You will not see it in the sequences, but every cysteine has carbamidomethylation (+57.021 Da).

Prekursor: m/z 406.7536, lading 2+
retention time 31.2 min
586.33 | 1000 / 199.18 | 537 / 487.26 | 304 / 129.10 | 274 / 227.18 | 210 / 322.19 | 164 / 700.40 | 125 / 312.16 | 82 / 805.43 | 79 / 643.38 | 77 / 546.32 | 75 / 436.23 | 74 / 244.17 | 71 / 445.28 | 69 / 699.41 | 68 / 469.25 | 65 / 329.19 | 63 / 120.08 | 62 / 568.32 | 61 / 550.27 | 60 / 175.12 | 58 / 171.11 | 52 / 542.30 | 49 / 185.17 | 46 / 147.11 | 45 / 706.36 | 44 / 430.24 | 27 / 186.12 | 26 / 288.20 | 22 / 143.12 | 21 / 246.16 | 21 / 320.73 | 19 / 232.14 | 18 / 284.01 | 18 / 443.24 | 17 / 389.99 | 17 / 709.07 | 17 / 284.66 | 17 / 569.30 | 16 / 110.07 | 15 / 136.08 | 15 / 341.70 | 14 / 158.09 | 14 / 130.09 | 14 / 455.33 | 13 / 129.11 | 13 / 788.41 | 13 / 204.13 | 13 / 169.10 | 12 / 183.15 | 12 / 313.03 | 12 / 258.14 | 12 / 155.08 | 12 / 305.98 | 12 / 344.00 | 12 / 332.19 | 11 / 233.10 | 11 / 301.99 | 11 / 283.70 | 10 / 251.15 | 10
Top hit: IIVGTPGR
Certainty: tentative, 50%
Competing matches: ILVGTPGR (tentative, 50%)
Fragment matches for the leading candidate: 129.11 R immonium, 155.08 internal PG, 158.09 y1-17, 175.12 y1, 199.18 a2, 227.18 b2, 232.14 y2, 258.14 internal VGT, 284.66 y6-18^2, 312.16 y3-17, 329.19 y3, 341.70 y7-17^2, 430.24 y4, 469.25 y5-18, 487.26 y5, 568.32 y6-18, 569.30 y6-17, 586.33 y6, 699.41 y7

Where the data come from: The sample analysed here came from Homo sapiens. How were the ions fragmented? By HCD.